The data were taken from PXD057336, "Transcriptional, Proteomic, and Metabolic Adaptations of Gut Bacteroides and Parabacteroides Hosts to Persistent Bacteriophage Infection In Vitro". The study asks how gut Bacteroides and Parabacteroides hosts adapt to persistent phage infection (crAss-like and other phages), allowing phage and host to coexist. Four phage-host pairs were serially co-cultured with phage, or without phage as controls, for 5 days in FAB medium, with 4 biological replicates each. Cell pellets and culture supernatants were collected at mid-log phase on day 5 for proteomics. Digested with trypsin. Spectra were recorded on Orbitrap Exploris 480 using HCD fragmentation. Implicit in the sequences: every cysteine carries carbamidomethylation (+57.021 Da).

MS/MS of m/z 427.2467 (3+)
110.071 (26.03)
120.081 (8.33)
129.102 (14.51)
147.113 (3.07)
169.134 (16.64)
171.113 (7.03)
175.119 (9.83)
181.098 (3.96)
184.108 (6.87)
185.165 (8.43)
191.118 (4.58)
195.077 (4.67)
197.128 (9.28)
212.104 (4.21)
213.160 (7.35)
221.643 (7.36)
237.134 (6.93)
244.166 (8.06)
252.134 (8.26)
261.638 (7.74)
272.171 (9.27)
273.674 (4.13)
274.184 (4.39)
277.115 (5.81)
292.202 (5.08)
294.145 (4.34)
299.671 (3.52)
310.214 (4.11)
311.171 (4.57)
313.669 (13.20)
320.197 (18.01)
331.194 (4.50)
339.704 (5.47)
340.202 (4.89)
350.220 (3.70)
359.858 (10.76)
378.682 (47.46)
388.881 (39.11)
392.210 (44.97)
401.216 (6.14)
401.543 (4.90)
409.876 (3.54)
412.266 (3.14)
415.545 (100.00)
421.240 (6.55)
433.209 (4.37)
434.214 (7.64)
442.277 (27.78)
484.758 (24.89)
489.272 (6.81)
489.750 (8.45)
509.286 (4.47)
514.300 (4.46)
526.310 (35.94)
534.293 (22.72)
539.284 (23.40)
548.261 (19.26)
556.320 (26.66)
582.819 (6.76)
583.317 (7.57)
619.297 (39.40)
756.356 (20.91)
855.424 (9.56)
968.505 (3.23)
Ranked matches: {"ARALNPTNPVAR": "high"}
Elemental formula: C54H94N20O16
Calculated mass: 1278.7157 Da
Precursor mass error: +2.0 ppm
Share of listed intensity explained: 15%
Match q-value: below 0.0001
Source protein: Pyruvate:ferredoxin (Flavodoxin) oxidoreductase (nifJ, A0A3E4KQ17)
Taxon: Bacteroides intestinalis
Observed mass: 1278.718 Da
Annotation:
- y1, 175.119
- y4++, 221.643
- b4, 412.266
- p-H2O+++, 421.240
- y4, 442.277
- b5-NH3, 509.286
- b5, 526.310
- y5, 556.320
Looks chimeric with: NPVIVHANCVR, 3+, precursor 426.90. Ions: b2 212.104, b3 311.171, y4 548.261, y5 619.297, y6 756.356, y7 855.424, y8 968.505